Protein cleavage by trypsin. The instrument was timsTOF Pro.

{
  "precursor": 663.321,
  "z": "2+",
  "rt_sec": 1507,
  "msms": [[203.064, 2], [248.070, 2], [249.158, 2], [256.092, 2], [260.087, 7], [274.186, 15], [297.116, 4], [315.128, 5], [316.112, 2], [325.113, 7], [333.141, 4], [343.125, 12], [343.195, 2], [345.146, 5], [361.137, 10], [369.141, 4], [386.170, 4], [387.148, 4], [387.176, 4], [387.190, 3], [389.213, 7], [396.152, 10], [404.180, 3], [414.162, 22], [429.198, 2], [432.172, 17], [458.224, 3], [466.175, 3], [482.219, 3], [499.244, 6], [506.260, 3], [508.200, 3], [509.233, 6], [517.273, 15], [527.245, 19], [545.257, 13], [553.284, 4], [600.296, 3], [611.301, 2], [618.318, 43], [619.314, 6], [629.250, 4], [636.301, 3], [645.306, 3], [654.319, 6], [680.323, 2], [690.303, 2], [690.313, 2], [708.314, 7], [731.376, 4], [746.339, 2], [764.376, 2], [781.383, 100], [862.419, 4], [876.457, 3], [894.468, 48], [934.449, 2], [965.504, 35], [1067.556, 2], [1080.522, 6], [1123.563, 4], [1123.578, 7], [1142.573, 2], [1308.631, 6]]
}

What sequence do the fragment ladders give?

With a charge of 2+, the precursor at m/z 663.321 amounts to 1324.627 Da as a neutral molecule.

y-ion ladder, read starting at the C-terminus, from H2O plus a proton (19.018):
y2 274.186: +255.168 = possibly R + V (order not shown)
y3 389.213: +115.027 = D
y4 517.273: +128.060 = Q
y5 618.318: +101.045 = T
y6 781.383: +163.065 = Y
y7 894.468: +113.085 = L/I
y8 965.504: +71.036 = A
y10 1123.578: +158.074 = possibly A + S, or G + T (order not shown)
Step from the last y ion to MH+: 202.06 = possibly D + S (order not shown)

The b series goes from the N-terminus, and its starting value is a proton (1.007):
b2 203.064: +202.057 = possibly D + S (order not shown)
b3 260.087: +57.023 = G
b4 361.137: +101.050 = T
b5 432.172: +71.035 = A
b6 545.257: +113.085 = L/I
b7 708.314: +163.057 = Y

So far the sequence reads [202.057]GTALYTQD[255.168], with masses in place of the unread parts. Leu and Ile weigh the same, so both are written L.

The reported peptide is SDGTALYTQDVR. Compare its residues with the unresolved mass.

202.057: SD, 202.059 by calculation
255.168: VR, 255.170 by calculation
Its calculated mass is 1324.626 Da, and the precursor gives 1324.627.

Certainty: almost certain, 99%
Peak assignments: 781.383 (y6) | 894.468 (y7) | 618.318 (y5) | 965.504 (y8) | 414.162 (b5-H2O) | 527.245 (b6-H2O) | 432.172 (b5) | 517.273 (y4) | 274.186 (y2) | 545.257 (b6) | 343.125 (b4-H2O) | 361.137 (b4) | 260.087 (b3) | 1123.578 (y10) | 389.213 (y3) | 708.314 (b7) | 654.319 (precursor-H2O²⁺) | 553.284 (y10-H2O²⁺) | 333.141 (a4) | 506.260 (LYTQ internal) | 876.457 (y7-H2O) | 404.180 (a5) | 508.200 (YTQD internal) | 690.313 (b7-H2O) | 203.064 (b2) | 680.323 (a7) | 343.195 (GTAL internal) | 611.301 (y11-NH3²⁺)